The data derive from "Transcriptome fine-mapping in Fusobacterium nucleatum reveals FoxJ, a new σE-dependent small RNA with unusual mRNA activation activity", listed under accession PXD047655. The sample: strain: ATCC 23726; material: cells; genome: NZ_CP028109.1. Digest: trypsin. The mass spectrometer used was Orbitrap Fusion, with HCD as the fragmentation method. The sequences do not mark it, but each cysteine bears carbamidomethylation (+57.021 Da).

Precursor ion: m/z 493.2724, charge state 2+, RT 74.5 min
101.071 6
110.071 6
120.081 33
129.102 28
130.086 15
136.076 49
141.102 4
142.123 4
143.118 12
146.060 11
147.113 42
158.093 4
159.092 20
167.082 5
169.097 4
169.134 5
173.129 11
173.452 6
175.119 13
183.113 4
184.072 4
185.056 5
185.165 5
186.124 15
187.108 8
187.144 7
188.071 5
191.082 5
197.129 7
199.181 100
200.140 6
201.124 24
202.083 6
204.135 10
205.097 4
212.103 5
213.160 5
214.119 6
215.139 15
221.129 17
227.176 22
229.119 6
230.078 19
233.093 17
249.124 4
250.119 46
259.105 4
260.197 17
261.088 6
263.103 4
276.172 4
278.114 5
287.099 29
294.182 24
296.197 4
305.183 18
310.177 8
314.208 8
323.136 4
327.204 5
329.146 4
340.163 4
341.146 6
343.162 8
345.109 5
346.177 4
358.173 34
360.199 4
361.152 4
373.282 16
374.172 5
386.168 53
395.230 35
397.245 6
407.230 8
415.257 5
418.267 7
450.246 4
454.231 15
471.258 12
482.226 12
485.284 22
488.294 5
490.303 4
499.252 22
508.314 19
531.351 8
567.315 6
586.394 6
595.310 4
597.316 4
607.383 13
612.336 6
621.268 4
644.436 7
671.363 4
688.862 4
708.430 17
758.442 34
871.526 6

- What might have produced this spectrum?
  NYTVITFK
Match probability: 99%

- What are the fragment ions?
  136.076 = immonium Y; 250.119 = a2; 147.113 = y1; 395.230 = y3; 120.081 = immonium F; 129.102 = y1-18; 294.182 = y2; 508.314 = y4; 708.430 = y6; 130.086 = y1-17; 607.383 = y5; 314.208 = internal TVI; 261.088 = b2-17; 415.257 = internal TVIT; 278.114 = b2; 361.152 = b3-18; 296.197 = internal TVI-18; 276.172 = y2-18; 490.303 = y4-18
Further peaks fit a co-eluting peptide: LIGDNVILK/2 at m/z 492.81, with 227.176 = b2; 260.197 = y2; 373.282 = y3; 586.394 = y5; 612.336 = b6; 758.442 = y7; 871.526 = y8